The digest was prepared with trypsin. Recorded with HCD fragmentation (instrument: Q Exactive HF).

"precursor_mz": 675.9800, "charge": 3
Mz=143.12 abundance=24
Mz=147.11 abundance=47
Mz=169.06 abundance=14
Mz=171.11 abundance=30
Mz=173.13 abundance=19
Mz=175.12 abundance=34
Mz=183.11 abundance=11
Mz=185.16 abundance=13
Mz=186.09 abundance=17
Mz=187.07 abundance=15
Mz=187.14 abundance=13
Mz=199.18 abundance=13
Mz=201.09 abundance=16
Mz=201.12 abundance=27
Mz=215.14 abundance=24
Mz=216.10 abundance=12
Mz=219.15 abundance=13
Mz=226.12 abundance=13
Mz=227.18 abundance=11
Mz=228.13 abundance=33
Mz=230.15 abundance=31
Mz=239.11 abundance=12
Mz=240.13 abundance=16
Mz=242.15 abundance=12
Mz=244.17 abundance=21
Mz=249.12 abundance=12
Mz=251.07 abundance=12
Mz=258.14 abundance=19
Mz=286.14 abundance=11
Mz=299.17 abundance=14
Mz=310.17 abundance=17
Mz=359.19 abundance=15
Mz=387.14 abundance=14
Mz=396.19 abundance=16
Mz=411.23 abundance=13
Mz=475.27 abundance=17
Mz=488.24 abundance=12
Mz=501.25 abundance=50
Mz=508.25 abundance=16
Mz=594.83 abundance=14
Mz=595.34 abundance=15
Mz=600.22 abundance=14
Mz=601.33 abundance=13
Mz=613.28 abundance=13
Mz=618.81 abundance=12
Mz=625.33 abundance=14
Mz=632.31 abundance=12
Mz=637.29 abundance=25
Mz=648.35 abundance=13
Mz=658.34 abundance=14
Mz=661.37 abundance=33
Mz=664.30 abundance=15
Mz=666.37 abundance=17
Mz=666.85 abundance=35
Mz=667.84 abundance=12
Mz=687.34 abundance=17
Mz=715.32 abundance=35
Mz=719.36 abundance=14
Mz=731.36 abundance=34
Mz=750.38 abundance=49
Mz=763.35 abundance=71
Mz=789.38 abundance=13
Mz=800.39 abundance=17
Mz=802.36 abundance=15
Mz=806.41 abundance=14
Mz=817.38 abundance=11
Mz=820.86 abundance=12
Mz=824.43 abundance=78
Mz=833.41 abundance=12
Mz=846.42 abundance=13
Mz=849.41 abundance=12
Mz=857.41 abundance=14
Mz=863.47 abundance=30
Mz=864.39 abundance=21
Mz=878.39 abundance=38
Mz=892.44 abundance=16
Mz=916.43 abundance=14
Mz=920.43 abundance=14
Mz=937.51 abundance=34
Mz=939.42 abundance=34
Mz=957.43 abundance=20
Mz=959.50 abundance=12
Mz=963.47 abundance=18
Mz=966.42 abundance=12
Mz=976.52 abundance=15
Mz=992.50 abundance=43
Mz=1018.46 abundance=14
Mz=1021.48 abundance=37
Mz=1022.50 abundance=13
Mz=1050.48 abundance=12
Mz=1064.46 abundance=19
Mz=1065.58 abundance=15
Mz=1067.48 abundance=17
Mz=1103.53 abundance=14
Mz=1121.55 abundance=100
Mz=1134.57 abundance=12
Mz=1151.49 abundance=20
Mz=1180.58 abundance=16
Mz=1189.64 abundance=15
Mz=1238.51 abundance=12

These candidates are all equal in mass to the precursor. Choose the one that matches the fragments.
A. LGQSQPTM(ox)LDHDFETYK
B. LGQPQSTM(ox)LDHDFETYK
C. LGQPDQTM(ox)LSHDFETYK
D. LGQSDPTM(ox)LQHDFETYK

D, sequence LGQSDPTM(ox)LQHDFETYK.

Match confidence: 99%
Explained peaks: 143.12 = a(2)+, 147.11 = y(1)+, 171.11 = b(2)+, 299.17 = b(3)+, 310.17 = y(2)+, 411.23 = y(3)+, 664.30 = y(10)++, 687.34 = y(5)+, 731.36 = y(12)-CH4SO++, 763.35 = y(12)++, 802.36 = y(6)+, 820.86 = y(13)++, 864.39 = y(14)++, 939.42 = y(7)+, 1067.48 = y(8)+, 1180.58 = y(9)+